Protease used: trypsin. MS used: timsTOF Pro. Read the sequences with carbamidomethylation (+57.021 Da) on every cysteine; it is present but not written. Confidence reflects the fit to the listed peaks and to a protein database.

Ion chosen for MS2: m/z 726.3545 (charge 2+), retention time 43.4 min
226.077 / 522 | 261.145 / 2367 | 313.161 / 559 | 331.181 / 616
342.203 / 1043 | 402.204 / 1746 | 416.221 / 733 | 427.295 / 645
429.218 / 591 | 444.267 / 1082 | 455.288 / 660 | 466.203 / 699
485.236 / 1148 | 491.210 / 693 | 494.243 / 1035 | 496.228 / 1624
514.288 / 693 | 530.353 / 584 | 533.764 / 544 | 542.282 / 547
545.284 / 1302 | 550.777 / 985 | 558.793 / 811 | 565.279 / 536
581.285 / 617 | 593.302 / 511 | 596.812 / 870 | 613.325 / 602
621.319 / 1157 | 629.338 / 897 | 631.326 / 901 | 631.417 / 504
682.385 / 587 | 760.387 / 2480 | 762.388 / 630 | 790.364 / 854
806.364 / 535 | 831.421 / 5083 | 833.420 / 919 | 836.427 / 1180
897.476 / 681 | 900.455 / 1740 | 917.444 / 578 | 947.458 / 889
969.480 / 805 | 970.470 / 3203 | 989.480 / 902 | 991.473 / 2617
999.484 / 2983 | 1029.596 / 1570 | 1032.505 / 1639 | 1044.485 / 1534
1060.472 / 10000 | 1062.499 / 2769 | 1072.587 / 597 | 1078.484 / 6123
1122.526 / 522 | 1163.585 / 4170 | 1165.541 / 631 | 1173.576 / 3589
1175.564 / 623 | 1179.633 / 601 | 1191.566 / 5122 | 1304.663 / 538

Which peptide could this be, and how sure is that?
KAMLANMACSLIE - confident, 99%

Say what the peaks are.
261.15 is y2, 331.18 is b3, 416.22 is b8^2, 444.27 is b4, 496.23 is b9^2, 629.34 is b6, 760.39 is b7, 831.42 is b8, 1060.47 is b10-H2O, 1078.48 is b10, 1173.58 is b11-H2O, 1191.57 is b11, 1304.66 is b12

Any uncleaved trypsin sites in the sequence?
The enzyme failed to cut after K1, giving a count of 1.

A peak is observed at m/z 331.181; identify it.
The m/z 331.181 peak is b3, meaning the first 3 residues (KAM), charge 1+.

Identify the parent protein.
Large ribosomal subunit protein bL17 (rplQ, A5FN14), residues 18 to 30.

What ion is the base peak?
Identity of m/z 1060.472: b10-H2O - the first 10 residues (KAMLANMACS), charge 1+ after loss of water.